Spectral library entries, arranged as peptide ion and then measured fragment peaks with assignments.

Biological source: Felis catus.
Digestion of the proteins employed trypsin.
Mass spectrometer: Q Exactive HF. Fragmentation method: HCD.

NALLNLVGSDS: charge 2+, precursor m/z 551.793
pico 86.097 intens. 100 [imm. L/I]
pico 88.040 intens. 22 [y1-H2O]
pico 102.055 intens. 8
pico 106.050 intens. 32 [y1]
pico 112.087 intens. 7
pico 115.087 intens. 7
pico 120.081 intens. 30
pico 127.051 intens. 12 [int. GS-H2O]
pico 129.102 intens. 8
pico 141.066 intens. 9
pico 145.061 intens. 11 [int. GS]
pico 158.093 intens. 44 [a2]
pico 166.086 intens. 8
pico 173.128 intens. 10
pico 175.119 intens. 80
pico 185.056 intens. 7
pico 186.087 intens. 29 [b2]
pico 199.180 intens. 9
pico 200.139 intens. 10 [int. LN-CO]
pico 201.123 intens. 7
pico 203.066 intens. 43 [y2-H2O]
pico 205.097 intens. 8
pico 221.077 intens. 36 [y2]
pico 228.135 intens. 26 [int. LN]
pico 240.134 intens. 11
pico 242.077 intens. 21 [int. GSD-H2O]
pico 254.149 intens. 9
pico 260.088 intens. 8 [int. GSD]
pico 271.175 intens. 8 [a3]
pico 290.097 intens. 8 [y3-H2O]
pico 299.172 intens. 41 [b3]
pico 330.142 intens. 14
pico 341.220 intens. 20 [int. LLN]
pico 347.121 intens. 18 [y4-H2O]
pico 377.145 intens. 7
pico 387.163 intens. 9
pico 412.254 intens. 8 [b4]
pico 526.296 intens. 7 [b5]
pico 534.230 intens. 15
pico 639.383 intens. 11 [b6]
Match confidence: high